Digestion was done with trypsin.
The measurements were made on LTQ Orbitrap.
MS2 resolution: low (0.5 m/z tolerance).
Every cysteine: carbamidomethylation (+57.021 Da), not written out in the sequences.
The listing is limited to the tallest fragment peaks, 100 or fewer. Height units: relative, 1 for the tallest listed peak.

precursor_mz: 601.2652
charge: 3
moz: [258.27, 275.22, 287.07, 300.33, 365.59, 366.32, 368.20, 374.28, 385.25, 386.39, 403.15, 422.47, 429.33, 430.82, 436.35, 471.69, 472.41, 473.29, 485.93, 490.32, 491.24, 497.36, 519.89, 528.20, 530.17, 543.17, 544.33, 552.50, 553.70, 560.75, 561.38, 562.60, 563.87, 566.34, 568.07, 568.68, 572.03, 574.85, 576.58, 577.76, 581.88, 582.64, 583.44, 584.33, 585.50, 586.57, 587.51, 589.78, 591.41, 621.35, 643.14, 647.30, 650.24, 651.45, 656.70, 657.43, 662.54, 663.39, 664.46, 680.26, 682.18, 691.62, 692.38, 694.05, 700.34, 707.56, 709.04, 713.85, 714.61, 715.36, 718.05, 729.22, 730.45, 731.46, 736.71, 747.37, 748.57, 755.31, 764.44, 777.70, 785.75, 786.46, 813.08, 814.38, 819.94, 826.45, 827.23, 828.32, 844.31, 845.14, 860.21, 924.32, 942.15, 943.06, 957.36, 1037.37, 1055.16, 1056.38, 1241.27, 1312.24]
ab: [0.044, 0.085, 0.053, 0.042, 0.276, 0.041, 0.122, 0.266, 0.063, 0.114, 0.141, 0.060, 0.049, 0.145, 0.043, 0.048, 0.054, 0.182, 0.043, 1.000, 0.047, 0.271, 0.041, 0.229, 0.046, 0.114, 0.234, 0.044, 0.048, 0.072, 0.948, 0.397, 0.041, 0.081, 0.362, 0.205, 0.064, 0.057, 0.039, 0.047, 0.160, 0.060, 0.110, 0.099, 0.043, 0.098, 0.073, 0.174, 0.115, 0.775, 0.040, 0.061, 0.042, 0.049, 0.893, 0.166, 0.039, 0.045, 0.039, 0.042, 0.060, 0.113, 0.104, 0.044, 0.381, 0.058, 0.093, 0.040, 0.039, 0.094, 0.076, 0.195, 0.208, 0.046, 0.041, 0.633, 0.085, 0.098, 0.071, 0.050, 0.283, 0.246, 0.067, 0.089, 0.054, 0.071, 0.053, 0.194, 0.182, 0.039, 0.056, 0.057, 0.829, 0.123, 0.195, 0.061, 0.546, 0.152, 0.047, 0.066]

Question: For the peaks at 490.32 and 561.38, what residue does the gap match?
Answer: The gap is 71.06, which matches alanine (A), residue mass 71.04.

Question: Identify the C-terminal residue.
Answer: K = lysine.

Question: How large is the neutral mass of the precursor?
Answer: 1800.774 Da, which is the difference m/z − 1.00728 multiplied by 3.

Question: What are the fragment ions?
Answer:
y4: 490.32
y5: 561.38
b11 2+: 656.70
b8: 942.15
b10 2+: 621.35
y6: 747.37
b9: 1055.16
b12 2+: 700.34
b5-H3PO4: 497.36
y6 2+: 374.28
y5-NH3: 544.33
b9 2+: 528.20
precursor-H3PO4 3+: 568.68
b9-H3PO4: 957.36
b14 2+: 828.32
y4-NH3: 473.29
b8-H3PO4: 844.31
y7 2+: 430.82
y3: 403.15
b8 13C: 943.06
b4-H3PO4: 368.20
b13-H2O 2+: 755.31
b13-H3PO4 2+ or b7-H3PO4: 715.36
y2: 275.22
y9 2+: 560.75
b13 2+: 764.44
y3-H2O: 385.25
b6: 682.18
b8-H2O: 924.32
b12-H3PO4 2+: 651.45
b8 2+: 471.69
y4 13C: 491.24
b8-H3PO4 13C: 845.14

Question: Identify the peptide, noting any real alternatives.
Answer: INS[+79.9663]AESMELWASQQK
Certainty: 85%
Also possible: INSAES[+79.9663]MELWASQQK (15%)
The doubt is over which residue is modified.

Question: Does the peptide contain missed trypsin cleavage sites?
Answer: The peptide contains none.